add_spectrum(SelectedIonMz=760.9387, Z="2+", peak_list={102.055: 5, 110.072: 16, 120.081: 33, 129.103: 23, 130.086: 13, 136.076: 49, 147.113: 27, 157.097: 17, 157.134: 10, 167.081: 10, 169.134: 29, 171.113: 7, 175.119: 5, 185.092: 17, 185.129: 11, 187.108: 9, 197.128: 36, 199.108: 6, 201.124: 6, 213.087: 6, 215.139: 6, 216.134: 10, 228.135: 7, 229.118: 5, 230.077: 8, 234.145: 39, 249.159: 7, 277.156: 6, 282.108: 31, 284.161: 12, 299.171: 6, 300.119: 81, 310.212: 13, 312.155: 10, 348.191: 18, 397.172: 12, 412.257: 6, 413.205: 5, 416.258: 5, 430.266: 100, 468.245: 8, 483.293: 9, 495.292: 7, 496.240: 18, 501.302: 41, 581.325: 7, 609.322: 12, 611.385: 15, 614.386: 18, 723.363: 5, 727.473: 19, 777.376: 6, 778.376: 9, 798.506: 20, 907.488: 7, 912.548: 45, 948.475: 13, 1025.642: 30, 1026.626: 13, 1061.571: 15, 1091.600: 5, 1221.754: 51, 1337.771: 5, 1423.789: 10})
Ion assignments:
ion	m/z
y_1 +K	147.113
y_2 +S	234.145
y_4 +PV	430.266
y_5 +A	501.302
y_6 +L	614.386
y_7 +L	727.473
y_8 +A	798.506
y_9 +N	912.548
y_10 +L	1025.642
y_12 +PV	1221.754
y_12^2	611.385
b_2 +PS	185.092
b_3 +D	300.119
b_4 +P	397.172
b_5 +V	496.240
b_6 +L	609.322
b_7 +N	723.363
b_9 +AL	907.488
b_11 +LA	1091.600
y_1-18	129.103
y_1-17	130.086
y_2-18	216.134
y_4-18	412.257
y_5-18	483.293
b_2-18	167.081
b_3-18	282.108
b_8-17	777.376
a_2	157.097
a_5	468.245
a_6	581.325
internal-AL-28	157.134
internal-PV-28	169.134
internal-AL	185.129
internal-VS	187.108
internal-PV	197.128
internal-DP	213.087
internal-LN	228.135
internal-PVS	284.161
internal-LNA	299.171
internal-PVL	310.212
internal-DPV	312.155
internal-PVLNA	495.292
Candidates:
1) PSDPVLNALLAPVSK - 99%
Monoisotopic mass: 1519.8610 Da | Intensity explained: 77% | Bond coverage: 12 of 14 | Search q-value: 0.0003 | Taxon: Danio rerio | Observed mass: 1519.863 Da

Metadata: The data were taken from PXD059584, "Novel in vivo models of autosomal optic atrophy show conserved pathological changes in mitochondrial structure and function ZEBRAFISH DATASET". Taxonomy: Danio rerio. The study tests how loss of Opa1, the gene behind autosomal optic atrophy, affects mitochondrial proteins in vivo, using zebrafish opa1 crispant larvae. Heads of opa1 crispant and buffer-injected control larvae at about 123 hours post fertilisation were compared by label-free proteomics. Sample details: material: larval heads. Digested with trypsin. The mass spectrometer used for acquisition was Q Exactive. Charge deconvolution was applied to those fragments whose charge was readable.